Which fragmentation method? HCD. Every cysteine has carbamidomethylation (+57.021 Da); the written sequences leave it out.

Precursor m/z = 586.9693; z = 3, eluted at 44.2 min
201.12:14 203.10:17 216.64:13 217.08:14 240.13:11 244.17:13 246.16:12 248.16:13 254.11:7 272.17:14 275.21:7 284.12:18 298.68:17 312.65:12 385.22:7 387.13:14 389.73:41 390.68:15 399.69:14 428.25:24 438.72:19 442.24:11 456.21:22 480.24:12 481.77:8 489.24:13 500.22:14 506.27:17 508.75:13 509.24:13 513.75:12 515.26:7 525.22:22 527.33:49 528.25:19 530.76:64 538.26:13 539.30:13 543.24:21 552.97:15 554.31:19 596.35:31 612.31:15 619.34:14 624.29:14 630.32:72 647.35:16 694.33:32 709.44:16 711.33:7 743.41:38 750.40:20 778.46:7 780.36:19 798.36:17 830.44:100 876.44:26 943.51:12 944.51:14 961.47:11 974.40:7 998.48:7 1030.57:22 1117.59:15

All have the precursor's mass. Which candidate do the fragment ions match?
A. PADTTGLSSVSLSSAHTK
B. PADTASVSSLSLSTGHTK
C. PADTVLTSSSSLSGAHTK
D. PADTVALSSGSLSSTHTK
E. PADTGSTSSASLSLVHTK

Answer: B
Match counts for b and y ions: 7 for A, 12 for B, 3 for C, 3 for D and 3 for E.

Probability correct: 99%
Ion assignments:
y2: 248.16
y3: 385.22
y4: 442.24
y6: 630.32
y7: 743.41
y8: 830.44
y9: 943.51
y10: 1030.57
y11: 1117.59
b3: 284.12
b5: 456.21
b6: 543.24
y6-H2O: 612.31
b6-H2O: 525.22
b7-H2O: 624.29
b8-H2O: 711.33
b9-H2O: 798.36
b11-H2O: 998.48
y9 isotope: 944.51